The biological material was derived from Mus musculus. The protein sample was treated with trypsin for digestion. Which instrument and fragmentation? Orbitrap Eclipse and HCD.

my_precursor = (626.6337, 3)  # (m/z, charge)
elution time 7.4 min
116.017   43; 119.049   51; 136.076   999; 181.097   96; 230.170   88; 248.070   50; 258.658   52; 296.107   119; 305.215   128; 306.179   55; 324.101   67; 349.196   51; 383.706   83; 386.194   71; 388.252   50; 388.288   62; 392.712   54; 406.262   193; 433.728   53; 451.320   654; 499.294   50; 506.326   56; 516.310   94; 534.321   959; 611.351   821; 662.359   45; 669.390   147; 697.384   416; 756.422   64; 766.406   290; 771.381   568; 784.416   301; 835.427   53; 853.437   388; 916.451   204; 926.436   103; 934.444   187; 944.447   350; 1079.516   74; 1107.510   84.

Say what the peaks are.
451.32 [y1 +K[TMTpro]], 611.35 [y2 +C[Carbamidomethyl]], 306.18 [y2(2+)], 771.38 [y3 +C[Carbamidomethyl]], 386.19 [y3(2+)], 934.44 [y4 +Y], 406.26 [b1 +[TMTpro]-T], 534.32 [b2 +Q], 697.38 [b3 +Y], 784.42 [b4 +S], 944.45 [b5 +C[Carbamidomethyl]], 1107.51 [b6 +Y], 516.31 [b2-18], 766.41 [b4-18], 926.44 [b5-18], 506.33 [a2], 669.39 [a3], 756.42 [a4], 916.45 [a5], 1079.52 [a6], 248.07 [int SC[Carbamidomethyl]], 296.11 [int C[Carbamidomethyl]Y-28], 324.10 [int C[Carbamidomethyl]Y], 136.08 [Imm-Y], 305.22 [cleaved tag]

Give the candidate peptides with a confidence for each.
1. [TMTpro]-TQYSC[Carbamidomethyl]YC[Carbamidomethyl]C[Carbamidomethyl]K[TMTpro]: near certain, 99%

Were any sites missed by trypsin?
No missed cleavages.